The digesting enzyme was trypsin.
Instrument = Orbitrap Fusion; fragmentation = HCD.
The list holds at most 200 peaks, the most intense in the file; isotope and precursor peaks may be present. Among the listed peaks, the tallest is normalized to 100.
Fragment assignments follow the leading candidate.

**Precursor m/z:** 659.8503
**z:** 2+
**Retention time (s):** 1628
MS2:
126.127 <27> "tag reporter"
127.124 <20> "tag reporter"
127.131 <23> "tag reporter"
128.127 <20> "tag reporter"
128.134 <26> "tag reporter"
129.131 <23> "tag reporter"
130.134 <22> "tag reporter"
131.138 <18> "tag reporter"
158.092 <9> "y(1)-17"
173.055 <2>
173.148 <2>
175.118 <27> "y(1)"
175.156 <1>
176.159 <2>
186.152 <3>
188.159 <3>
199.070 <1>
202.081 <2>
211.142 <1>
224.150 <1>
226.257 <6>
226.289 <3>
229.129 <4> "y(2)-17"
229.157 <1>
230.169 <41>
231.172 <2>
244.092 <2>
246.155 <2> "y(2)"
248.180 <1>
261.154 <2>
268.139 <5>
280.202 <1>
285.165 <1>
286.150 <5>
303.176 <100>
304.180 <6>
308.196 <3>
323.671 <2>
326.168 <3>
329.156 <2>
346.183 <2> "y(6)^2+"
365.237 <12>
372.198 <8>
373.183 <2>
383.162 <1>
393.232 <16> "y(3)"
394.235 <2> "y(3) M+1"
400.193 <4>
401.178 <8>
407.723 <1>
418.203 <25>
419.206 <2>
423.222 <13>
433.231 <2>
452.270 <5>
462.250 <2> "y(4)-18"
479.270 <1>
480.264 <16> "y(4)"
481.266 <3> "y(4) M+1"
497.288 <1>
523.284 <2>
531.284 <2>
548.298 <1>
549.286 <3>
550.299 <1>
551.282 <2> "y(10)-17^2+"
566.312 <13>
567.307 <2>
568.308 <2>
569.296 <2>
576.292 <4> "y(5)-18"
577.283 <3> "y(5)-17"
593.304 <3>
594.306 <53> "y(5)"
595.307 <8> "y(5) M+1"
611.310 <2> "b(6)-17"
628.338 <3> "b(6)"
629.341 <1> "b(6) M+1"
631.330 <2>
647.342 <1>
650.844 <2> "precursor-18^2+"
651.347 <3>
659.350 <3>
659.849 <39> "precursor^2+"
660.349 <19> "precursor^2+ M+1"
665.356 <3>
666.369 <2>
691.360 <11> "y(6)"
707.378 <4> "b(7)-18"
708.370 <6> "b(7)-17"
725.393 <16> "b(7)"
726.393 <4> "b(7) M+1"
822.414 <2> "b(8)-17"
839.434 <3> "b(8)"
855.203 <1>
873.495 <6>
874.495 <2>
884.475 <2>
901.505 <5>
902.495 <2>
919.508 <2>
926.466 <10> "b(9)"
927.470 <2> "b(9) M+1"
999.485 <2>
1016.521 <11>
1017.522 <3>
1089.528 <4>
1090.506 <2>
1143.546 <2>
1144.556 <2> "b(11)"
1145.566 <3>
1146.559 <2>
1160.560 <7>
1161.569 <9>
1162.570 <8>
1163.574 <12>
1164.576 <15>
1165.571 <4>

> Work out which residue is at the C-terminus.
It is arginine (R).

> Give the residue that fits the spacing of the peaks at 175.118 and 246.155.
Measured gap 71.037 versus residue mass 71.037: a match to alanine (A).

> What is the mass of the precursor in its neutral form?
Mass (neutral) 1317.686 Da, computed as (m/z − 1.00728) × 2.

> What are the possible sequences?
1) SLRAAEPNSFAR - 0.90

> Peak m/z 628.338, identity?
The identity of the m/z 628.338 peak is b(6): the first 6 residues (SLRAAE), charge 1+.

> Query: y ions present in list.
y1, y2, y3, y4, y5 and y6.

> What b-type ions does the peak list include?
b6, b7, b8, b9 and b11.

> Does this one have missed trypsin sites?
The number of missed sites is 1: after R3.